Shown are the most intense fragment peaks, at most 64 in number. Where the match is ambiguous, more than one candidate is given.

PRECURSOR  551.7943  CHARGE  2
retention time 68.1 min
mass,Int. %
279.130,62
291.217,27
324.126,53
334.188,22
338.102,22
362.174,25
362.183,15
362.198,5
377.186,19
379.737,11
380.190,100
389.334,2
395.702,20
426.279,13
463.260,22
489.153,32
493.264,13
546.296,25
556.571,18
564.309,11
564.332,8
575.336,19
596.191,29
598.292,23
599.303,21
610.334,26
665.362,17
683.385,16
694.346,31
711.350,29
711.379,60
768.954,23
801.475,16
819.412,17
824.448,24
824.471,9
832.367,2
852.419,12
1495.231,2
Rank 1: EIHLAFLPY
Certainty: secure, 99%
Next best: none
Modifications: none | Chemical formula: C55H79N11O13 | Error: -10.7 ppm | Bond coverage: 5 of 8 | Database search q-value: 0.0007 | Observed mass: 1101.574 Da | Termini: one end was not made by the enzyme | Order not shown by the fragments: E1-H3, P8-Y9
Peak annotations: {"y2": 279.130, "b3-H2O": 362.183, "b3": 380.190, "b4": 493.264, "b5-H2O": 546.296, "b5": 564.309, "y5": 610.334, "a6": 683.385, "b6": 711.379, "b7": 824.471}

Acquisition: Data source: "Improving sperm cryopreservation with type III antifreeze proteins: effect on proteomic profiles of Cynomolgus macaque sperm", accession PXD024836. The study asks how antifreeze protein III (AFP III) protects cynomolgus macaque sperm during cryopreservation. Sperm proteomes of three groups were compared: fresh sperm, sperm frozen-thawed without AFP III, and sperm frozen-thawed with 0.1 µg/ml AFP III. Experimental condition: organism: Macaca fascicularis; material: sperm. The proteins were cleaved with trypsin. Analysis was carried out on timsTOF Pro.